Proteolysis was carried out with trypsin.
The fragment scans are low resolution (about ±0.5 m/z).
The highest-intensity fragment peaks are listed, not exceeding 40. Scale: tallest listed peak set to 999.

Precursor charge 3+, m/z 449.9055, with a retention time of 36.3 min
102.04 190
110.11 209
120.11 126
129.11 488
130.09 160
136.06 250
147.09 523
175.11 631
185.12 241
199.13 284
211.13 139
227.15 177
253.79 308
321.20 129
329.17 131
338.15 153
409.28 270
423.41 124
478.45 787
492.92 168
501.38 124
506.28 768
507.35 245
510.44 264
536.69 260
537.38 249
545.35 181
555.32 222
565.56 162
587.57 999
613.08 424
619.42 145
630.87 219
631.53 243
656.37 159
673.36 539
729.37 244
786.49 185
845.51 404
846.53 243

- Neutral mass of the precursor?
  Evaluating 3 × (m/z − 1.00728) gives 1346.695 Da.

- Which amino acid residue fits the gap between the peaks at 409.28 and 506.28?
  Difference 97.00, in line with proline (P) (residue mass 97.05).

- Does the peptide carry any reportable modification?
  No, none to report.

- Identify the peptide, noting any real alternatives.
  * SSTARPELPAYR (prob. 99%)

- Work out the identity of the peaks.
  587.57,y10++ or b11++
506.28,y4
175.11,y1 or b2
147.09,a2
845.51,y7
253.79,y4++
409.28,y3
536.69,y9++
136.06,Imm-Y
507.35,y4 isotope
729.37,b7
846.53,y7 isotope
630.87,y11++
338.15,y2
619.42,y5
329.17,b4-H2O
321.20,y2-NH3
423.41,y7++
501.38,y8++

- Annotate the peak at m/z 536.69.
  The ion observed at m/z 536.69 is y9++. It represents the last 9 residues (ARPELPAYR), charge 2+.

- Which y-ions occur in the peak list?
  y2, y3, y4, y5, y7, y8, y9 and y11.

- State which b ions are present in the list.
  b7.

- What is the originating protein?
  Laminin subunit alpha-5 (Lama5, Q61001), residues 3648 to 3659 (not unique: other genes encoding it, 1).